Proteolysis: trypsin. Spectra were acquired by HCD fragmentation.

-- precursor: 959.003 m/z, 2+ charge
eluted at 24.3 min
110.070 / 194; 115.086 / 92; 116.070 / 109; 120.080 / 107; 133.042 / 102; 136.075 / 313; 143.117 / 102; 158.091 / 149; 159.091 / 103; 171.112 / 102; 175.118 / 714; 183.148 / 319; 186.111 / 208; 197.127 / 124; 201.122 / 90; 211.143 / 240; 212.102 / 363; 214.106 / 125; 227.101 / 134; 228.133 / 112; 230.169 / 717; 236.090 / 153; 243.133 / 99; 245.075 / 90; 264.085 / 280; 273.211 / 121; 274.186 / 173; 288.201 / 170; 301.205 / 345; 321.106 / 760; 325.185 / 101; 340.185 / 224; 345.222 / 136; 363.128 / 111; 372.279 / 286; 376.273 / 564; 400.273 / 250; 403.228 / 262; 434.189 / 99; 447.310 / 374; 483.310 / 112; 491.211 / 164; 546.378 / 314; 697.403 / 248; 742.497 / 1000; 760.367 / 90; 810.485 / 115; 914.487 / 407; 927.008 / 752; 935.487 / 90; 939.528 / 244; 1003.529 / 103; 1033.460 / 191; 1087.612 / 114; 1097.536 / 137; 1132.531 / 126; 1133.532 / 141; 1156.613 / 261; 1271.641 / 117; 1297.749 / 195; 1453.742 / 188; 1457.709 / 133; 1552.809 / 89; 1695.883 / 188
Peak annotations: 927.01 = precursor-CH4SO²⁺, 230.17 = intact tag, 175.12 = y1, 914.49 = y8, 301.21 = b1, 372.28 = a2, 403.23 = y3, 1156.61 = y10, 400.27 = b2, 697.40 = b5-CH4SO, 939.53 = b7-CH4SO, 340.19 = int. LEP, 1453.74 = y13-CH4SO, 274.19 = y2, 158.09 = y1-NH3, 273.21 = a1, 1271.64 = y11, 810.49 = b6-CH4SO, 483.31 = b3-CH4SO, 1003.53 = b7, 1552.81 = y14-CH4SO
Candidates:
* [TMT6plex]-AVM[Oxidation]VDLEPTVVDEVR (secure)
Modified residues: a TMT 6/10/11-plex tag on the N-terminus and oxidation on M3; Chemical formula: C80[13C]4H142N19[15N]O28S